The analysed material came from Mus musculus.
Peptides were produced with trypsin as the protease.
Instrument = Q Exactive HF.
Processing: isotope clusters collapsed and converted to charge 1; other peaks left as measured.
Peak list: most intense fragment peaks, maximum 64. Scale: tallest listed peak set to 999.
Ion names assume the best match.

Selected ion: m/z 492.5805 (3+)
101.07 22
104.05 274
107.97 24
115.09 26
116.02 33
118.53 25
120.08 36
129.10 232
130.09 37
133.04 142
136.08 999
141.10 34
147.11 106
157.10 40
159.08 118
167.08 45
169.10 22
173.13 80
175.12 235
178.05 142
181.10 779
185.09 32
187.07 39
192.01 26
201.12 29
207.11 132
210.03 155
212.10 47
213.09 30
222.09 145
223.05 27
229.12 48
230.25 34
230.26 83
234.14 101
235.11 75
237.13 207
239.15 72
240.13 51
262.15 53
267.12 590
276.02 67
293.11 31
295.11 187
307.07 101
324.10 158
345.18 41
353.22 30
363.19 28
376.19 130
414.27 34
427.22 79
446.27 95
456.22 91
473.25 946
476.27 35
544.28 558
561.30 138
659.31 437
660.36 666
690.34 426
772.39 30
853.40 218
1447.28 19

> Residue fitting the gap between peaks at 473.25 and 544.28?
A difference of 71.03 is observed; it matches alanine (A), residue mass 71.04.

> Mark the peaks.
a1 101.07 | b2-H2O++ 120.08 | C(cam) immonium 133.04 | y1 175.12 | y4++ 237.13 | b2-H2O 239.15 | b2-NH3 240.13 | y2 262.15 | b3-NH3 353.22 | y3 376.19 | y4-NH3 456.22 | y4 473.25 | y5 544.28 | y6 659.31 | y7 772.39

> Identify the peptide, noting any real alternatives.
QKIC[Carbamidomethyl]SSLDAPNSR, probability 99%

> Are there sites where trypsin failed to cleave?
1, namely after K2.

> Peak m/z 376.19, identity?
m/z 376.19 represents y3, namely the last 3 residues (NSR), charge 1+.

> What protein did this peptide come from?
Netrin receptor UNC5B (Unc5b, Q8K1S3), residues 864 to 876.